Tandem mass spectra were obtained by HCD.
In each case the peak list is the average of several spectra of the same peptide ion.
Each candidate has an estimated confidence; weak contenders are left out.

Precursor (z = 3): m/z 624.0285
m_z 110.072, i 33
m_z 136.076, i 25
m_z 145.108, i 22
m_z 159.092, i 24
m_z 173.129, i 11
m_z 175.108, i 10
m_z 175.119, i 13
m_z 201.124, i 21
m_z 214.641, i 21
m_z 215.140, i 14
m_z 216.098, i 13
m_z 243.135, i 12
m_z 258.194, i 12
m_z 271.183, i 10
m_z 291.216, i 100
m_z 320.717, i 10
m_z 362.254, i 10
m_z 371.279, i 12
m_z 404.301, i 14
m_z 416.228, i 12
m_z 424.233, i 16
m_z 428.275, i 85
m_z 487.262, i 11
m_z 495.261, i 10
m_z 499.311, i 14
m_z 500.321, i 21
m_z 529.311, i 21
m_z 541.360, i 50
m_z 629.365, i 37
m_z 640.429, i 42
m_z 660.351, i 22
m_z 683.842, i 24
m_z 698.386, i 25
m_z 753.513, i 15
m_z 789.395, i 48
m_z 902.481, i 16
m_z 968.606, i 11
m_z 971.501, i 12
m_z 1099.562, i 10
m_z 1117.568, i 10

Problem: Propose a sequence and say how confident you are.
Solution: {"[iTRAQ4plex]-LIEEC[Carbamidomethyl]ISQIVLHK[iTRAQ4plex]": "99%"}

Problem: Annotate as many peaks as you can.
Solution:
* 110.07 = Imm-H
* 145.11 = whole tag
* 173.13 = int. IS-CO
* 201.12 = int. IS
* 214.64 = y2++
* 215.14 = int. IE-CO
* 216.10 = int. SQ
* 243.14 = int. IE
* 258.19 = b1+
* 271.18 = y3++
* 291.22 = y1+
* 320.72 = y4++
* 371.28 = b2+
* 428.28 = y2+
* 500.32 = b3+
* 541.36 = y3+
* 629.37 = b4+
* 640.43 = y4+
* 753.51 = y5+
* 789.40 = b5+
* 902.48 = b6+
* 968.61 = y7+
* 971.50 = b7-H2O+
* 1099.56 = b8-H2O+
* 1117.57 = b8+